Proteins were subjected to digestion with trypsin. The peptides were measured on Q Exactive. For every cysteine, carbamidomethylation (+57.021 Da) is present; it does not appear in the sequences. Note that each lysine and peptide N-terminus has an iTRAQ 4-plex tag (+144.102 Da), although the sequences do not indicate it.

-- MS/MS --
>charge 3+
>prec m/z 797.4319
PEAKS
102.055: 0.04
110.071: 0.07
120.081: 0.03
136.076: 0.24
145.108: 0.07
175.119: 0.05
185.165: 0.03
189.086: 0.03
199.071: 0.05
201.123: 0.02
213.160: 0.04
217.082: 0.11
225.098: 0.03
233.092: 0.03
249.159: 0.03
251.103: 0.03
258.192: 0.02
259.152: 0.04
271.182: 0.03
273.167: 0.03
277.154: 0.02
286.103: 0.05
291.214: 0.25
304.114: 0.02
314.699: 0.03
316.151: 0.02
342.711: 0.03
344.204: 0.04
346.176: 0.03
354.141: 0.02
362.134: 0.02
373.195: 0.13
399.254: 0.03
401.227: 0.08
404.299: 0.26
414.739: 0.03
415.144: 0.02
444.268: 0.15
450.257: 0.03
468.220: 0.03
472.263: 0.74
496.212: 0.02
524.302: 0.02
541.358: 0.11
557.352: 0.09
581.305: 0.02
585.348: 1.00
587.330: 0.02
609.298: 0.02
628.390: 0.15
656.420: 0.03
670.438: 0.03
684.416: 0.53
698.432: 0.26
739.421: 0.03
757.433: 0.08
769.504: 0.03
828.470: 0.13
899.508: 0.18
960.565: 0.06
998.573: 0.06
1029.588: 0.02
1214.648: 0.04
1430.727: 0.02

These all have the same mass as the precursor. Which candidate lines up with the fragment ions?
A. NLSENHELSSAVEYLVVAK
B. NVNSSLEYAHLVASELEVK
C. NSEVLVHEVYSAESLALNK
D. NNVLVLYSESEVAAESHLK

Candidate D. Matched b and y ions: 2 for A, 3 for B, 2 for C and 20 for D.

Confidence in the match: 99%
Matched peaks: 102.055 is E immonium | 110.071 is H immonium | 136.076 is Y immonium | 145.108 is whole tag | 185.165 is int. VL-CO | 189.086 is int. SE-CO | 199.071 is int. SE-H2O | 213.160 is int. VL | 217.082 is int. SE | 225.098 is int. SH | 233.092 is int. YS-H2O | 249.159 is int. LY-CO | 251.103 is int. YS | 259.152 is b(1) | 271.182 is y(3)++ | 277.154 is int. LY | 286.103 is int. SES-H2O | 291.214 is y(1) | 304.114 is int. SES | 314.699 is y(4)++ | 316.151 is int. SEV | 354.141 is int. ESH | 373.195 is b(2) | 404.299 is y(2) | 414.739 is y(6)++ | 444.268 is a(3) | 450.257 is y(7)++ | 472.263 is b(3) | 541.358 is y(3) | 557.352 is a(4) | 585.348 is b(4) | 628.390 is y(4) | 656.420 is a(5) | 684.416 is b(5) | 739.421 is y(5)-H2O | 757.433 is y(5) | 828.470 is y(6) | 899.508 is y(7) | 960.565 is b(7) | 998.573 is y(8) | 1029.588 is b(8)-H2O | 1214.648 is y(10) | 1430.727 is y(12)